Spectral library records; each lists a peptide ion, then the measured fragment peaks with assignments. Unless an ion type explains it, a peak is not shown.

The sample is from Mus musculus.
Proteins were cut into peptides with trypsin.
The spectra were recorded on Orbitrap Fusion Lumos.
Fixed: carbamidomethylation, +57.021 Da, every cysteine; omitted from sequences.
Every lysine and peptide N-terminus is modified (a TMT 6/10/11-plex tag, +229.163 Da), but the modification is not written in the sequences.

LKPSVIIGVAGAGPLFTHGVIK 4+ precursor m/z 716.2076
(120.08, 28) imm. F
(155.08, 9) GP internal
(157.10, 4) GV internal
(167.09, 5) HG-CO internal
(183.15, 12) PL-CO internal
(195.09, 12) HG internal
(211.14, 8) PL internal
(230.17, 54) whole tag
(239.11, 6) TH internal
(257.13, 4) AGAG internal
(268.17, 7) GPL internal
(294.16, 6) HGV internal
(296.14, 5) THG internal
(315.26, 5) a1
(343.26, 11) b1
(350.76, 13) b2²⁺
(376.28, 52) y1
(391.76, 22) y5²⁺
(395.20, 4) THGV internal
(442.28, 5) y6²⁺
(442.80, 23) b4²⁺
(489.36, 52) y2
(492.34, 64) b5²⁺
(515.82, 5) y7²⁺
(548.88, 83) b6²⁺
(588.43, 21) y3
(605.42, 30) b7²⁺
(620.89, 6) y9²⁺
(621.39, 6) y9²⁺+i
(633.93, 97) b8²⁺
(645.45, 100) y4
(649.40, 6) y10²⁺
(683.47, 45) b9²⁺
(700.51, 16) b2
(713.43, 5) y12²⁺
(718.99, 33) b10²⁺
(747.50, 39) b11²⁺
(782.51, 38) y5
(811.53, 28) b13²⁺
(883.56, 21) y6
(955.67, 7) a5
(983.67, 14) b5
(1030.63, 12) y7
(1096.75, 17) b6
(1209.83, 6) b7
(1266.86, 8) b8
(1365.93, 6) b9
(1436.96, 4) b10
Conf.: 0.99

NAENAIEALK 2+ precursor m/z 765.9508
(230.17, 100) whole tag
(315.13, 5) AEN internal
(316.22, 12) a1
(344.21, 41) b1
(376.28, 54) y1
(386.17, 5) AENA internal
(387.26, 16) a2
(415.25, 24) b2
(489.36, 24) y2
(516.30, 11) a3
(544.29, 32) b3
(560.40, 29) y3
(630.34, 7) a4
(658.34, 43) b4
(671.43, 6) y4-H2O
(689.44, 26) y4
(701.38, 16) a5
(712.35, 4) b5-NH3
(729.37, 54) b5
(757.44, 11) precursor-NH3²⁺
(802.53, 11) y5
(814.46, 7) a6
(842.46, 25) b6
(873.56, 9) y6
(943.51, 5) a7
(954.48, 5) b7-NH3
(971.50, 34) b7
(987.61, 7) y7
(1042.54, 18) b8
(1116.65, 5) y8
(1155.62, 6) b9
(1187.69, 5) y9
Conf.: 0.99